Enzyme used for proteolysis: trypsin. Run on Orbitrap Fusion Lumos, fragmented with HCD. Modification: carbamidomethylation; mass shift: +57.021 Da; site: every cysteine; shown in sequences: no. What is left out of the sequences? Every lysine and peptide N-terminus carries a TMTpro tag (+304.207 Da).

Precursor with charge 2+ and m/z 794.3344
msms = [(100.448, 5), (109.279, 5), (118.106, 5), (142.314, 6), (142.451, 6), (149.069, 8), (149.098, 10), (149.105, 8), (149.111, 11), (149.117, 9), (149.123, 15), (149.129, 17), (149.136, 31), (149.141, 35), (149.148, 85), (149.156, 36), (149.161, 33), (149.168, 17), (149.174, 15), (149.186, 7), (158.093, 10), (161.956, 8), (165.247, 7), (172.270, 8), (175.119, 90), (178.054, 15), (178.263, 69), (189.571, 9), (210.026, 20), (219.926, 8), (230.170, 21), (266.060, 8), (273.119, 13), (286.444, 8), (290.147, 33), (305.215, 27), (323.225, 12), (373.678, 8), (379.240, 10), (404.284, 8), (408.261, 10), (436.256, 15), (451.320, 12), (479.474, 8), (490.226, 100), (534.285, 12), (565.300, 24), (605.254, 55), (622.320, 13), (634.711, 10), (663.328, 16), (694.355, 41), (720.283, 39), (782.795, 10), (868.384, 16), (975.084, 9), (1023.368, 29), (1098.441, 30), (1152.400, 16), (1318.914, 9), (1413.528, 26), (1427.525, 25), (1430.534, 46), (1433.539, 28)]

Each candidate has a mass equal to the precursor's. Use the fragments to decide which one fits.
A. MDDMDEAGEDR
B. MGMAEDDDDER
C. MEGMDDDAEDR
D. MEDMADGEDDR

Option C, MEGMDDDAEDR. Ion matches (b and y): 5 for A, 4 for B, 11 for C and 7 for D.

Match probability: 0.99
Peak identities:
490.23 → y4
175.12 → y1
605.25 → y5
720.28 → y6
290.15 → y2
1098.44 → b7
1023.37 → y9
305.22 → whole tag
565.30 → b2
868.38 → b5
436.26 → b1
273.12 → y2-NH3
622.32 → b3
408.26 → a1
158.09 → y1-NH3